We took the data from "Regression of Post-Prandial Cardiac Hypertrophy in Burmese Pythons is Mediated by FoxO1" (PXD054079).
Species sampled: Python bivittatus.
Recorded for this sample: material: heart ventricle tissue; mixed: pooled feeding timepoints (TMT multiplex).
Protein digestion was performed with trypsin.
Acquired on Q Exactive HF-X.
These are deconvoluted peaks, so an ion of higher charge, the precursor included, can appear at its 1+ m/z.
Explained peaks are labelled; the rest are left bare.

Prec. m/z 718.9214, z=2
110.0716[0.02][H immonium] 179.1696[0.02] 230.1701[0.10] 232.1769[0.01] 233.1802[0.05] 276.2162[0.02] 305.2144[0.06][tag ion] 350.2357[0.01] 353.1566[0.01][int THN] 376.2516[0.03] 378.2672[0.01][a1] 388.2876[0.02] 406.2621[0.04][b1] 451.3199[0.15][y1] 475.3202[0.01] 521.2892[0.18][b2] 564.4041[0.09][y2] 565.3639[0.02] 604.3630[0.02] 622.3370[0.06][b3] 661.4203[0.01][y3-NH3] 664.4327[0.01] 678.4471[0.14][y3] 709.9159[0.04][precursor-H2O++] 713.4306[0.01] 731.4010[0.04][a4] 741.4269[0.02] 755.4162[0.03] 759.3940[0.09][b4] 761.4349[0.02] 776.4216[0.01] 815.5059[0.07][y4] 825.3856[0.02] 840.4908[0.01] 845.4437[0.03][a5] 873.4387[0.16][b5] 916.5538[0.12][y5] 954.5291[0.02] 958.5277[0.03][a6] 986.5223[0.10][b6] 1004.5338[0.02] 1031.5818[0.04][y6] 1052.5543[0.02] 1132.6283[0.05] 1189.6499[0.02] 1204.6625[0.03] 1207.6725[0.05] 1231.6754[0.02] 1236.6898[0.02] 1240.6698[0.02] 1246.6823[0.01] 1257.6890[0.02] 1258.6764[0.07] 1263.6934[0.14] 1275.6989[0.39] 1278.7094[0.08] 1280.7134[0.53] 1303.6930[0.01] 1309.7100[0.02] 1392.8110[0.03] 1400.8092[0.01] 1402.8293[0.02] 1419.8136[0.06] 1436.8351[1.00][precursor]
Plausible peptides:
1. [TMTpro]-TDTHNLK[TMTpro], probability 0.99
Mods: a TMTpro tag on the N-terminus and a TMTpro tag on K7 | Formula: C50[13C]14H107N13[15N]4O19 | Calculated monoisotopic mass: 1435.8280 Da | Precursor mass error: +0.2 ppm | Matched intensity: 55% | Cleavages seen: 6 of 6 | Protein match: Alpha-2-macroglobulin (LOC103057914, A0A9F5J5F3) | Location: 499-505 | Taxon: Python bivittatus | Precursor neutral mass: 1435.828 Da | Order taken from the database: none